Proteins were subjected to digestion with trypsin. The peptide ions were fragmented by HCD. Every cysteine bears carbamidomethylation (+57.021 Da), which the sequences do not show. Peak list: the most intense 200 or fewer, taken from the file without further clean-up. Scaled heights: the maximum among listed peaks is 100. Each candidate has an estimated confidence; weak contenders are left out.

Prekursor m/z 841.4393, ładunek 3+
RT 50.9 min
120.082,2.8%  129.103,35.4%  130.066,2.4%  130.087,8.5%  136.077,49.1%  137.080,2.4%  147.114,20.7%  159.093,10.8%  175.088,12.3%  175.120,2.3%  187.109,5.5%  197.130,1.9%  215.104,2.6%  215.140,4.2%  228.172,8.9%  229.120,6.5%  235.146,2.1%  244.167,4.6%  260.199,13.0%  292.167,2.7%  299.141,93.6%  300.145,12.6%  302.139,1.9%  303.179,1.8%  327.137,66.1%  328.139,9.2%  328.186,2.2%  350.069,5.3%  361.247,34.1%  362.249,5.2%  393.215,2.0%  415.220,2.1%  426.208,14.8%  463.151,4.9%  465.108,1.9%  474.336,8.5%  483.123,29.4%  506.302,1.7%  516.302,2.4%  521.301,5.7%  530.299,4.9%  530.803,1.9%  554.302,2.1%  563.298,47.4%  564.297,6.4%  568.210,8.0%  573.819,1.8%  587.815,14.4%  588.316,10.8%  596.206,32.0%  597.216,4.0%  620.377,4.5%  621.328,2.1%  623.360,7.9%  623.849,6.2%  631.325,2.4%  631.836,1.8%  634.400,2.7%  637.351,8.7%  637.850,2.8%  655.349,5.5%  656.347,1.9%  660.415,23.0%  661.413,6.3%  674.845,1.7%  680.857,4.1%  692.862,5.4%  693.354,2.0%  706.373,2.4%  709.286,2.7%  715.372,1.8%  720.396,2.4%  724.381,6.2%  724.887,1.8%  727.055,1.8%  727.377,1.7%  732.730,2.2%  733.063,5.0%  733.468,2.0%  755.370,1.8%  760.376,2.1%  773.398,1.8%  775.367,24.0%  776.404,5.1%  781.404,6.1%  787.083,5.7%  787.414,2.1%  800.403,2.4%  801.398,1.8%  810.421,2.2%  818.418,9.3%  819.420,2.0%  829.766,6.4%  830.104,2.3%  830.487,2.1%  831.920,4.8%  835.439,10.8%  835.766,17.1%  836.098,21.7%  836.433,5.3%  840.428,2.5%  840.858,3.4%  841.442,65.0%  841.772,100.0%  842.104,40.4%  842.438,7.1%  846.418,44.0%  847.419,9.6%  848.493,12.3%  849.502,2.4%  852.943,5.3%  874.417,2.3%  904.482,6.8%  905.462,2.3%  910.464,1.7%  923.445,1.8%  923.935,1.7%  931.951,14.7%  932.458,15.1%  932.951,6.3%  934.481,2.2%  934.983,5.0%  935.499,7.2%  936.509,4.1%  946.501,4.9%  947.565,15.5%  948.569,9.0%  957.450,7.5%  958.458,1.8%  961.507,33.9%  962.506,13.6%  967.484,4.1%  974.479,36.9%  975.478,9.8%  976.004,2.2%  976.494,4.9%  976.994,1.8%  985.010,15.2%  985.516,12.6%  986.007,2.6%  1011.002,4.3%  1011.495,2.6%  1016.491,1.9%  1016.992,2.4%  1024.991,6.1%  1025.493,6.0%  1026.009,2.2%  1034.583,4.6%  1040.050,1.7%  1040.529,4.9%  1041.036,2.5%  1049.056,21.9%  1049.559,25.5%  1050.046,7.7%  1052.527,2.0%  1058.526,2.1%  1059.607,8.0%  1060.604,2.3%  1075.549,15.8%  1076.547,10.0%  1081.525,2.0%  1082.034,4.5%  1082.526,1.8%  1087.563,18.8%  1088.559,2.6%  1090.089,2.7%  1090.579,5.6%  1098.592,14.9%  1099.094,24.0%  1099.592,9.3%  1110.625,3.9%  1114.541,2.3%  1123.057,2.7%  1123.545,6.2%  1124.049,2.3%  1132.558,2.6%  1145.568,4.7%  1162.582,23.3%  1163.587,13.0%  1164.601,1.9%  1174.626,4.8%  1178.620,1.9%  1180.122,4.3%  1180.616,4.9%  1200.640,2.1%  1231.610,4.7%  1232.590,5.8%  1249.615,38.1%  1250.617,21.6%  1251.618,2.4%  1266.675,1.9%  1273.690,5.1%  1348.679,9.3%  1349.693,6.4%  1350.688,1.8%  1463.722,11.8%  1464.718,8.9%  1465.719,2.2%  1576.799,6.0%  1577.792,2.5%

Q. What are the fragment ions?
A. 841.772: prec³⁺ iso1 | 299.141: a2 | 327.137: b2 | 841.442: prec³⁺ | 136.077: immonium Y | 842.104: prec³⁺ iso2 | 1249.615: y11 | 129.103: y1-H2O | 361.247: y3 | 961.507: y8 | 1049.559: y18²⁺ iso1 | 1099.094: y19²⁺ iso1 | 1162.582: y10 | 660.415: y5 | 1049.056: y18²⁺ | 836.098: prec-H2O³⁺ iso2 | 1250.617: y11 iso1 | 147.114: y1 | 835.766: prec-H2O³⁺ iso1 | 1075.549: y9 | 985.010: y17²⁺ | 932.458: b16²⁺ iso1 | 1098.592: y19²⁺ | 426.208: b3 | 931.951: b16²⁺ | 587.815: b9²⁺ | 962.506: y8 iso1 | 260.199: y2 | 1163.587: y10 iso1 | 300.145: a2 iso1 | 985.516: y17²⁺ iso1 | 1463.722: y13 | 588.316: b9²⁺ iso1 | 159.093: immonium W | 835.439: prec-H2O³⁺ | 1076.547: y9 iso1 | 818.418: b6 | 1348.679: y12 | 1099.592: y19²⁺ iso2 | 328.139: b2 iso1 | 228.172: internal VK | 1464.718: y13 iso1 | 637.351: b10²⁺ | 474.336: y4 | 130.087: y1-NH3 | 1059.607: b8 | 842.438: prec³⁺ iso3 | 904.482: y7 | 229.120: internal ID | 1349.693: y12 iso1 | 932.951: b16²⁺ iso2 | 661.413: y5 iso1 | 724.381: b12²⁺ | 1123.545: b19-NH3²⁺ | 781.404: b13²⁺ | 1024.991: b17²⁺ | 1576.799: y14 | 1025.493: b17²⁺ iso1 | 1232.590: y11-NH3 | 521.301: b8-H2O²⁺ | 787.083: y20³⁺ | 187.109: internal VS | 655.349: b5 | 852.943: y15²⁺ | 836.433: prec-H2O³⁺ iso3 | 362.249: y3 iso1 | 1273.690: b10 | 733.063: y19³⁺ iso1 | 1180.616: y20²⁺ iso1 | 946.501: b7 | 1040.529: y18-NH3²⁺ | 976.494: y17-NH3²⁺ | 530.299: b8²⁺ | 1174.626: b9 | 1145.568: y10-NH3 | 1231.610: y11-H2O | 1082.034: b18²⁺ iso1 | 1180.122: y20²⁺ | 215.140: internal IT | 637.850: b10²⁺ iso1 | 1123.057: b19-H2O²⁺ | 292.167: internal YK | 215.104: internal DV | 1041.036: y18-NH3²⁺ iso1 | 1577.792: y14 iso1 | 1251.618: y11 iso2 | 137.080: immonium Y iso1 | 800.403: b6-H2O | 1124.049: b19-NH3²⁺ iso1 | 1060.604: b8 iso1 | 1465.719: y13 iso2 | 934.481: y16²⁺ | 976.004: y17-H2O²⁺ | 732.730: y19³⁺ | 787.414: y20³⁺ iso1 | 554.302: b4 | 415.220: internal IDVS | 1058.526: y9-NH3 | 819.420: b6 iso1 | 1081.525: b18²⁺ | 393.215: internal KTY | 302.139: internal DVS | 197.130: internal IT-H2O | 656.347: b5 iso1 | 530.803: b8²⁺ iso1 | 1350.688: y12 iso2 | 724.887: b12²⁺ iso1 | 976.994: y17-NH3²⁺ iso1 | 715.372: b12-H2O²⁺ | 923.445: b16-NH3²⁺ | 1040.050: y18-H2O²⁺ | 506.302: internal TYKI | 674.845: y12²⁺

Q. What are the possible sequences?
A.
1. YYVKTYKIDVSSNGEDWITIK | 0.99